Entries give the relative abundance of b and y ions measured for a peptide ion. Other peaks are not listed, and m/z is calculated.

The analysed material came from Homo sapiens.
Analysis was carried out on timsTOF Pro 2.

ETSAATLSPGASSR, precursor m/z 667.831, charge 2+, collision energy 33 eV
BEGIN PEAKS
(389.167 m/z, 40) <b4>
(460.204 m/z, 39) <b5>
(561.251 m/z, 55) <b6>
(574.294 m/z, 45) <y6>
(661.326 m/z, 53) <y7>
(674.336 m/z, 48) <b7>
(761.368 m/z, 18) <b8>
(774.410 m/z, 80) <y8>
(875.458 m/z, 100) <y9>
(946.495 m/z, 35) <y10>
(1017.532 m/z, 15) <y11>
(1104.564 m/z, 34) <y12>
END PEAKS

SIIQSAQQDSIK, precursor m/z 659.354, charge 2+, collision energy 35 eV
BEGIN PEAKS
(314.207 m/z, 67) <b3>
(442.266 m/z, 38) <b4>
(462.256 m/z, 26) <y4>
(529.298 m/z, 29) <b5>
(590.314 m/z, 38) <y5>
(718.373 m/z, 34) <y6>
(789.410 m/z, 44) <y7>
(856.452 m/z, 26) <b8>
(876.442 m/z, 100) <y8>
(971.479 m/z, 50) <b9>
(1004.501 m/z, 78) <y9>
(1117.585 m/z, 25) <y10>
END PEAKS

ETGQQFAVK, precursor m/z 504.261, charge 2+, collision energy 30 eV
BEGIN PEAKS
(317.218 m/z, 25) <y3>
(464.287 m/z, 40) <y4>
(592.345 m/z, 59) <y5>
(720.404 m/z, 69) <y6>
(762.342 m/z, 51) <b7>
(777.425 m/z, 100) <y7>
(861.410 m/z, 46) <b8>
(878.473 m/z, 28) <y8>
END PEAKS

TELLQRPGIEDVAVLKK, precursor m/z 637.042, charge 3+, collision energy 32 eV
BEGIN PEAKS
(457.266 m/z, 19) <b4>
(558.397 m/z, 54) <y5>
(657.466 m/z, 30) <y6>
(662.901 m/z, 56) <y12++>
(726.930 m/z, 48) <y13++>
(783.472 m/z, 59) <y14++>
(840.014 m/z, 100) <y15++>
(901.535 m/z, 19) <y8>
END PEAKS

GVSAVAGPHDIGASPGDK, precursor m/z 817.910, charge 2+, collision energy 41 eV
BEGIN PEAKS
(315.166 m/z, 74) <b4>
(485.272 m/z, 100) <b6>
(503.246 m/z, 84) <y5>
(542.293 m/z, 97) <b7>
(631.305 m/z, 100) <y7>
(776.405 m/z, 77) <b9>
(859.416 m/z, 46) <y9>
(891.432 m/z, 98) <b10>
(1004.516 m/z, 80) <b11>
(1093.527 m/z, 61) <y11>
(1132.575 m/z, 47) <b13>
(1150.549 m/z, 82) <y12>
(1219.607 m/z, 57) <b14>
(1221.586 m/z, 67) <y13>
(1320.654 m/z, 53) <y14>
END PEAKS

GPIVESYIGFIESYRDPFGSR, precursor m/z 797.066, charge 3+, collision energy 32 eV
BEGIN PEAKS
(268.166 m/z, 63) <b3>
(367.234 m/z, 57) <b4>
(496.277 m/z, 30) <b5>
(499.246 m/z, 5) <y8++>
(563.294 m/z, 85) <y5>
(583.309 m/z, 85) <b6>
(663.826 m/z, 79) <y11++>
(746.372 m/z, 73) <b7>
(765.870 m/z, 59) <y13++>
(822.412 m/z, 100) <y14++>
(859.456 m/z, 64) <b8>
(903.944 m/z, 52) <y15++>
(947.460 m/z, 67) <y16++>
(1011.981 m/z, 55) <y17++>
(1061.516 m/z, 86) <y18++>
(1118.058 m/z, 27) <y19++>
END PEAKS

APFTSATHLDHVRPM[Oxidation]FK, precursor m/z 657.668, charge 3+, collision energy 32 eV
BEGIN PEAKS
(417.213 m/z, 55) <b4>
(734.380 m/z, 76) <y12++>
(777.896 m/z, 71) <y13++>
(828.420 m/z, 77) <y14++>
(901.954 m/z, 100) <y15++>
(930.498 m/z, 61) <y7>
END PEAKS

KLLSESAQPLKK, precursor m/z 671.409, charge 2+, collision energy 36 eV
BEGIN PEAKS
(442.302 m/z, 100) <b4>
(571.345 m/z, 90) <b5>
(658.377 m/z, 78) <b6>
(771.472 m/z, 96) <y7>
(900.515 m/z, 76) <y8>
(987.547 m/z, 57) <y9>
(1100.631 m/z, 69) <y10>
END PEAKS

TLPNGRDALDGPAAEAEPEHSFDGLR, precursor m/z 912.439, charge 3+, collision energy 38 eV
BEGIN PEAKS
(345.224 m/z, 72) <y3>
(529.257 m/z, 62) <y9++>
(555.781 m/z, 100) <b11++>
(607.320 m/z, 42) <y5>
(694.352 m/z, 43) <y6>
(739.865 m/z, 77) <b15++>
(831.411 m/z, 46) <y7>
(839.905 m/z, 76) <b17++>
(1021.482 m/z, 87) <b20++>
(1053.532 m/z, 28) <b10>
(1057.506 m/z, 50) <y9>
(1196.046 m/z, 72) <b23++>
(1257.586 m/z, 28) <y11>
(1278.644 m/z, 48) <b13>
(1528.703 m/z, 25) <y14>
END PEAKS

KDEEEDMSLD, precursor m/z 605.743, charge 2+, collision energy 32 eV
BEGIN PEAKS
(334.161 m/z, 100) <y3>
(502.214 m/z, 38) <b4>
(631.257 m/z, 57) <b5>
(709.271 m/z, 32) <y6>
(746.284 m/z, 55) <b6>
(877.324 m/z, 80) <b7>
(964.356 m/z, 94) <b8>
(1077.440 m/z, 37) <b9>
END PEAKS

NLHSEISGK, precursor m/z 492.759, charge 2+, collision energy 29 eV
BEGIN PEAKS
(204.134 m/z, 35) <y2>
(291.166 m/z, 68) <y3>
(365.193 m/z, 24) <b3>
(533.293 m/z, 39) <y5>
(581.268 m/z, 40) <b5>
(620.325 m/z, 31) <y6>
(694.352 m/z, 17) <b6>
(757.384 m/z, 100) <y7>
(870.468 m/z, 25) <y8>
END PEAKS

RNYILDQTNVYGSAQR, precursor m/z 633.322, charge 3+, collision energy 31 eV
BEGIN PEAKS
(330.695 m/z, 24) <b5++>
(341.169 m/z, 46) <y6++>
(374.215 m/z, 24) <y3>
(434.215 m/z, 45) <b3>
(452.238 m/z, 37) <b7++>
(502.762 m/z, 40) <b8++>
(518.268 m/z, 58) <y5>
(547.299 m/z, 43) <b4>
(609.317 m/z, 100) <b10++>
(660.383 m/z, 32) <b5>
(681.331 m/z, 66) <y6>
(719.360 m/z, 55) <b12++>
(775.410 m/z, 38) <b6>
(780.400 m/z, 22) <y7>
(894.443 m/z, 40) <y8>
(903.468 m/z, 43) <b7>
(995.490 m/z, 26) <y9>
(1004.516 m/z, 19) <b8>
(1118.559 m/z, 17) <b9>
(1123.549 m/z, 11) <y10>
(1217.627 m/z, 24) <b10>
(1238.576 m/z, 31) <y11>
END PEAKS